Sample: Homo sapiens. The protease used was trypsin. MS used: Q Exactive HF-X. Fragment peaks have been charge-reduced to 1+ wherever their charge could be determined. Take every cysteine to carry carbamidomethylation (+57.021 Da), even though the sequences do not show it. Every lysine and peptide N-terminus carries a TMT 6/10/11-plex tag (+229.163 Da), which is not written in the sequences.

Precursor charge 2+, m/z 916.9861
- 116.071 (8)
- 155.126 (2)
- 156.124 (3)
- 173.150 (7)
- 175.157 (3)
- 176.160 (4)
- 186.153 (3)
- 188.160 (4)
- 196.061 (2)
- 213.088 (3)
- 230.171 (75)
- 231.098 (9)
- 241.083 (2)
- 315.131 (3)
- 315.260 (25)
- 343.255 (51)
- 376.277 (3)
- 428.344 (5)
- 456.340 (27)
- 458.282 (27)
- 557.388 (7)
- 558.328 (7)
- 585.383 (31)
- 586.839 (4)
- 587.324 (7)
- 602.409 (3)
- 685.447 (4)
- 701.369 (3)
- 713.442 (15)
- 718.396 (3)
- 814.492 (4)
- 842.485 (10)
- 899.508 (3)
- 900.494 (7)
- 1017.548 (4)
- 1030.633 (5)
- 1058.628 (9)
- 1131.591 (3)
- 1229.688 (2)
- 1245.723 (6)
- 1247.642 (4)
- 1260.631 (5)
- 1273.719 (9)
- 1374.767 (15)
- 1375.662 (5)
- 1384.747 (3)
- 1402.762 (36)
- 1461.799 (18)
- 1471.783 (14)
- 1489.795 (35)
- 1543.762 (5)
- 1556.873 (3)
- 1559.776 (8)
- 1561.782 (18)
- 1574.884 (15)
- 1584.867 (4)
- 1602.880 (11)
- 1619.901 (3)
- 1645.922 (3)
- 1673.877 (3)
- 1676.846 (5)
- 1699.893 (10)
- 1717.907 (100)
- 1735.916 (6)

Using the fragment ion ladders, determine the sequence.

The precursor sits at m/z 916.9861 with charge 2+, so the neutral mass is 1831.958 Da.

b ladder as read from the N-terminus, with a proton (1.007) as the base:
b1 343.255: +342.248 = L/I with the terminal +229.16
b2 458.282: +115.027 = D
b3 587.324: +129.042 = E
b4 701.369: +114.045 = N
b5 1058.628: +357.259 = K(+229.16)
b? 1273.719: +215.091 = a gap that may be N + T, or Q + S (this step gives no order)
b? 1402.762: +129.043 = E
b? 1489.795: +87.033 = S
b? 1602.880: +113.085 = L/I
b? 1717.907: +115.027 = D
How far from the last b ion to MH+ minus water? 97.05 = P

What the steps support is LDENK[215.091 Da]ESLDP; they leave the rest open. I and L are not distinguished.

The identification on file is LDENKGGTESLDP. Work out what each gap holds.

- GGT: calculated 215.091, observed 215.091
The whole peptide comes to 1831.957 Da, against 1831.958 measured.

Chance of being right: 0.99
Identified fragments: 1717.907 = b12+; 230.171 = tag ion; 343.255 = b1+; 1402.762 = b9+; 1489.795 = b10+; 458.282 = b2+; 315.260 = a1+; 1461.799 = a10+; 1374.767 = a9+; 1574.884 = a11+; 1471.783 = b10-H2O+; 1602.880 = b11+; 1699.893 = b12-H2O+; 1273.719 = b8+; 1058.628 = b5+; 231.098 = y2+; 116.071 = y1+; 587.324 = b3+; 558.328 = b6++; 1245.723 = a8+; 1030.633 = a5+; 1584.867 = b11-H2O+; 586.839 = b7++; 701.369 = b4+; 1384.747 = b9-H2O+; 213.088 = y2-H2O+